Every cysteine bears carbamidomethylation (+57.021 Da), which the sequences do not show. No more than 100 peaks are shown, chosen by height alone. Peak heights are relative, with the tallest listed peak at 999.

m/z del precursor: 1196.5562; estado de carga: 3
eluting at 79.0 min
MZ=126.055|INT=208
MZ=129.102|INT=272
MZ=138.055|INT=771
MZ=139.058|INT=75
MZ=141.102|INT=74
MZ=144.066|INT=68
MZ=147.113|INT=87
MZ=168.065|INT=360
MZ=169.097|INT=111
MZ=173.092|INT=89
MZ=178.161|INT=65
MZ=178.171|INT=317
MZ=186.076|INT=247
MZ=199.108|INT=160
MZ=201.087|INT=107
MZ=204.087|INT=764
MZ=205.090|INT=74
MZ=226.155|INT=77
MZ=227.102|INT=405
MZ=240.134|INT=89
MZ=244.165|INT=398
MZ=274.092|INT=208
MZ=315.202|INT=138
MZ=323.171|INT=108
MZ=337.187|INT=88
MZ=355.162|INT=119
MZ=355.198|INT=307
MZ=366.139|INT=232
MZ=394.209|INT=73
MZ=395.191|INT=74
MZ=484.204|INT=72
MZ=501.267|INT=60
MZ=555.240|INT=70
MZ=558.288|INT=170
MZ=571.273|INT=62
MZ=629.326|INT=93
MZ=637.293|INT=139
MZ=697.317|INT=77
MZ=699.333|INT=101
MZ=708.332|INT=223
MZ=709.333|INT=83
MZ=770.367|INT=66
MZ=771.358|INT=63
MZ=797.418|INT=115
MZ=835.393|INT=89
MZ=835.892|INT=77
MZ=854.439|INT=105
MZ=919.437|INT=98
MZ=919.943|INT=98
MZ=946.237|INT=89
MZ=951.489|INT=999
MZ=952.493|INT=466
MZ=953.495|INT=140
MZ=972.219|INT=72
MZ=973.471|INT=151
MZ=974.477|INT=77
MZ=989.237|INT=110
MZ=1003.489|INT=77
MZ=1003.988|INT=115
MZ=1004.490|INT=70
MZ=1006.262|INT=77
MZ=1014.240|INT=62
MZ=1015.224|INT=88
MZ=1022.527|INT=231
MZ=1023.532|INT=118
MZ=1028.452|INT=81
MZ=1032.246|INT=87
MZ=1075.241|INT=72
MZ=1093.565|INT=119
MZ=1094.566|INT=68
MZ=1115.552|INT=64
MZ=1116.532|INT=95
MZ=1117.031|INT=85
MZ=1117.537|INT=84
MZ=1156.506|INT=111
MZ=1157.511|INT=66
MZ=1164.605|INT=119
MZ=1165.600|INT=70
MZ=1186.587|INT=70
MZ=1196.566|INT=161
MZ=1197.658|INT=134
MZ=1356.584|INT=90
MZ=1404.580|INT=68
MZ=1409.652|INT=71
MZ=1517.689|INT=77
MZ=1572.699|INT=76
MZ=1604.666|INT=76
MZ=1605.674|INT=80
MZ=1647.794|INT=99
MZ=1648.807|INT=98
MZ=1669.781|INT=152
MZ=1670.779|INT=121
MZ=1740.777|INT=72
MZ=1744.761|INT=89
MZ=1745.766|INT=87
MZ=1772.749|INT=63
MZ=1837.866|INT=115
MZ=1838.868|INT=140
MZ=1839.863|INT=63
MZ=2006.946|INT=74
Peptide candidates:
- AEPEKSEGAAEEQPEPAPAPEQEAAAPGPAAGGEAPK plus a sodium ion in place of a proton (+21.982 Da), site not determined (90%)
Species: Mus musculus
Assigned peaks: {"129.102": "y1-18", "147.113": "y1", "173.092": "a2", "201.087": "b2", "226.155": "y2-18", "240.134": "internal APA", "244.165": "y2", "315.202": "y3", "323.171": "internal APGP", "337.187": "internal PAPA", "355.162": "internal EQP", "355.198": "internal PEK", "394.209": "internal PGPAA", "395.191": "internal PEPA", "484.204": "internal EEQP", "501.267": "y5", "558.288": "y6", "571.273": "internal PEKSE", "629.326": "y7", "771.358": "b7", "797.418": "y9", "835.393": "y18(2+)", "835.892": "y18(2+) isotope", "854.439": "y10", "919.437": "y20(2+)", "919.943": "y20(2+) isotope", "951.489": "y11", "952.493": "y11 isotope", "953.495": "y11 2nd isotope", "1003.489": "y22(2+)", "1003.988": "y22(2+) isotope", "1004.490": "y22(2+) 2nd isotope", "1022.527": "y12", "1023.532": "y12 isotope", "1093.565": "y13", "1094.566": "y13 isotope", "1116.532": "y24(2+)", "1117.031": "y24(2+) isotope", "1117.537": "y24(2+) 2nd isotope", "1164.605": "y14", "1165.600": "y14 isotope", "1356.584": "b13", "1669.781": "y18", "1670.779": "y18 isotope", "1837.866": "y20", "1838.868": "y20 isotope", "1839.863": "y20 2nd isotope"}

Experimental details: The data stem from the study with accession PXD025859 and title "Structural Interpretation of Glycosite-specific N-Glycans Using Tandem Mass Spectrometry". Experimental condition: organism: Mus musculus; material: brain; treatment: untreated; extract: C18 desalting, MAX then HILIC glycopeptide enrichment. The protease here was trypsin. The spectra come from Orbitrap Fusion Lumos, and fragmentation was by HCD.